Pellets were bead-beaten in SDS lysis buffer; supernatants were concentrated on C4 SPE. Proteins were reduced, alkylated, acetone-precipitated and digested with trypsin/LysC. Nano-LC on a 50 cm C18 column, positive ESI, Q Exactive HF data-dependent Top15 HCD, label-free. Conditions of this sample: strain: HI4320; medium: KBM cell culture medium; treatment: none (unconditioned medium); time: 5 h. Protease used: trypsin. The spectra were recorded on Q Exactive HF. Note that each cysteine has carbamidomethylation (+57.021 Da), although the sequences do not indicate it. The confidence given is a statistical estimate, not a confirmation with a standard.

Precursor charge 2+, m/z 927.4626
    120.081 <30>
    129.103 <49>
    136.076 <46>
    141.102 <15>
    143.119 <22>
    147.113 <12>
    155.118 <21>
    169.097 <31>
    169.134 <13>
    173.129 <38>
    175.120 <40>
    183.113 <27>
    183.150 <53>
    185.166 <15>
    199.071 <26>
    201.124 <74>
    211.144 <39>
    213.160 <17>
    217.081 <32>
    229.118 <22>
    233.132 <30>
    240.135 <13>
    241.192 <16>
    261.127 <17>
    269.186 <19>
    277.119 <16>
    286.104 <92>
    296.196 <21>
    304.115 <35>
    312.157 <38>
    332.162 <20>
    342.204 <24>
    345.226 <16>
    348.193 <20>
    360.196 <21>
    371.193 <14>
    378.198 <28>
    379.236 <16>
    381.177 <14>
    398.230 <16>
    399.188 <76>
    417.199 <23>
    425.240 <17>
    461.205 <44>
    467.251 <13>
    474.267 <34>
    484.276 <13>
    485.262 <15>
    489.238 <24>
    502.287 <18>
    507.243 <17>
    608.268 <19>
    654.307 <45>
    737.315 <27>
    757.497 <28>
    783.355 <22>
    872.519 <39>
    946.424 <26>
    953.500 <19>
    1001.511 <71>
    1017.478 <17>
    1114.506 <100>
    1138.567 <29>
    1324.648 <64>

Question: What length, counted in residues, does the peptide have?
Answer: Length: 17 residues.

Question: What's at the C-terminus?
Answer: The residue is lysine (K).

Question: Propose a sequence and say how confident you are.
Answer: LSESLPLPAYEFESSGK
Confidence in the match: 0.99

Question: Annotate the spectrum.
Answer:
120.081	immonium F
129.103	y1-18
136.076	immonium Y
147.113	y1
173.129	a2
183.113	b2-18
201.124	b2
286.104	internal SES-18
304.115	internal SES
312.157	b3-18
332.162	internal PAY
378.198	y4
379.236	internal PLPA
399.188	b4-18
417.199	b4
461.205	internal PAYE
489.238	y5-18
507.243	y5
654.307	y6
737.315	internal PAYEFE
783.355	y7
946.424	y8
1114.506	y10
1324.648	y12

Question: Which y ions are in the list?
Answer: y1, y4, y5, y6, y7, y8, y10 and y12.

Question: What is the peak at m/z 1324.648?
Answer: m/z: 1324.648 | Ion: y12 | Description: the last 12 residues (PLPAYEFESSGK), charge 1+

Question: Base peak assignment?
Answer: The signal at m/z 1114.506 is annotated y10: the last 10 residues (PAYEFESSGK), charge 1+.

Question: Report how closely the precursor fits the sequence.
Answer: Against the calculated m/z of 927.4620, the error is +0.6 ppm.